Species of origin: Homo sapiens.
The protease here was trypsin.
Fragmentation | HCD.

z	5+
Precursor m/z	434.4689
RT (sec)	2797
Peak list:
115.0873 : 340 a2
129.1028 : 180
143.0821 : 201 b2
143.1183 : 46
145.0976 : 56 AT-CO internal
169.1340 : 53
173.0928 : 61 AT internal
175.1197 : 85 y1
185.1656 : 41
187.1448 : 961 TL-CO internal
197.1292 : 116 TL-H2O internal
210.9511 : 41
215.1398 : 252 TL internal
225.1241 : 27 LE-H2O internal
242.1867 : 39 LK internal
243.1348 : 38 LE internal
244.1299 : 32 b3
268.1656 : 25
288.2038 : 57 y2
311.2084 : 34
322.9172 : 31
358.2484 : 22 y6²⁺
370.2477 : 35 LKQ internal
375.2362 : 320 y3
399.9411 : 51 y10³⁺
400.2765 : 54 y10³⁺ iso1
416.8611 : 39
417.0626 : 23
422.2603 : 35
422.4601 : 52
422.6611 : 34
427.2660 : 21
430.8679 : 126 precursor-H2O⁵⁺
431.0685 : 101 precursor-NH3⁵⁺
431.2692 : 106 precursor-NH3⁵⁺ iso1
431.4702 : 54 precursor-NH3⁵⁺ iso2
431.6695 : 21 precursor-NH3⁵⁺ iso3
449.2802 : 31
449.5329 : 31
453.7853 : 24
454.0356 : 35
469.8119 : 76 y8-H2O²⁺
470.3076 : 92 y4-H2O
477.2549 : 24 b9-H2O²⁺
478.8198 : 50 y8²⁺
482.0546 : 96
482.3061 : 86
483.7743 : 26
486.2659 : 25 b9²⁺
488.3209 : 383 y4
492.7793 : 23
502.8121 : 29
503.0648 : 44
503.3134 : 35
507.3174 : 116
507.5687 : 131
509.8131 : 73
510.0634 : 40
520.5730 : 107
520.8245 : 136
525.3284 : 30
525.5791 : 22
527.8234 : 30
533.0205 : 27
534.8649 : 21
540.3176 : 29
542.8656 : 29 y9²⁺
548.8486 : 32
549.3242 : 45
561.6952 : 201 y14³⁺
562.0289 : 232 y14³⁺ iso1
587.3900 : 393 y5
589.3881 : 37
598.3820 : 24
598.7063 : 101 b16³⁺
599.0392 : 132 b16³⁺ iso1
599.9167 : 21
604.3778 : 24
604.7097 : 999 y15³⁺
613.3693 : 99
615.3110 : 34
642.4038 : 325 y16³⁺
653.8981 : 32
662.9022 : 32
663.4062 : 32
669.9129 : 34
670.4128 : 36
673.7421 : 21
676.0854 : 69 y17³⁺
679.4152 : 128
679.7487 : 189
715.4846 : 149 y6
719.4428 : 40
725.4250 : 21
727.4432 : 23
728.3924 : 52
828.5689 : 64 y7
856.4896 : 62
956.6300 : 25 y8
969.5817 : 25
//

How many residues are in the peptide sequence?
Length: 19 residues.

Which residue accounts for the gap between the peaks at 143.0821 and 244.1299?
A gap of 101.0478 fits threonine (T), residue mass 101.0477.

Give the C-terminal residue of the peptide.
Arginine, written R.

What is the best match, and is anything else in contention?
AATLESLRELKQLKVLSLR
Probability: 99%

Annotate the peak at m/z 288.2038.
The peak at m/z 288.2038 comes from y2, that is, the last 2 residues (LR), charge 1+.

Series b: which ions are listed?
b2, b3, b9 and b16.

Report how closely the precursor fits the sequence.
Using the theoretical m/z of 434.4683, one obtains an error of +1.3 ppm.

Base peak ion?
mz=604.7097; ion=y15³⁺; description=the last 15 residues (ESLRELKQLKVLSLR), charge 3+